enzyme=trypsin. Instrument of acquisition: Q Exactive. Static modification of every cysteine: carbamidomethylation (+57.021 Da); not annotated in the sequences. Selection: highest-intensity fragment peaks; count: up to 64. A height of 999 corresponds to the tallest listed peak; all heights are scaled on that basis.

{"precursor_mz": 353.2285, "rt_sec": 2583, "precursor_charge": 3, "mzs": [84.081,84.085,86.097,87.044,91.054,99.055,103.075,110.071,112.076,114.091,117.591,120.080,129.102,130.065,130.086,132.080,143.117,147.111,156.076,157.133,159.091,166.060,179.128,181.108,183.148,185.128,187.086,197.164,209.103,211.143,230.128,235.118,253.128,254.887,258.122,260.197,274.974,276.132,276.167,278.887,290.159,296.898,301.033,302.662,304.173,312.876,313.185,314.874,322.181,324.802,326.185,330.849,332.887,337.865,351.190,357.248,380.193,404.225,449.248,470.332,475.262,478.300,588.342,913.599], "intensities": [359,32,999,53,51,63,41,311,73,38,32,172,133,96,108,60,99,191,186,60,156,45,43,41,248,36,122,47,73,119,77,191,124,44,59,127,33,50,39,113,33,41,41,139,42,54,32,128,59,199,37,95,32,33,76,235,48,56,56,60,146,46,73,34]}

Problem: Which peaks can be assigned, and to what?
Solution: y(1) (147.111) | y(2) (260.197) | y(3) (357.248) | y(3)²⁺ (179.128) | y(4) (470.332) | b(2) (276.167) | b(3) (404.225) | b(4) (475.262) | b(5) (588.342) | y(1)-H2O (129.102) | y(1)-NH3 (130.086) | internal QAI (313.185) | imm(K-NH3) (84.081) | imm(L/I) (86.097) | imm(F) (120.080)

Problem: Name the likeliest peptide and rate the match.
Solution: KFQAILPLK - very strong, 99%

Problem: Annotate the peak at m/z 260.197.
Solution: The peak at m/z 260.197 comes from y(2), that is, the last 2 residues (LK), charge 1+.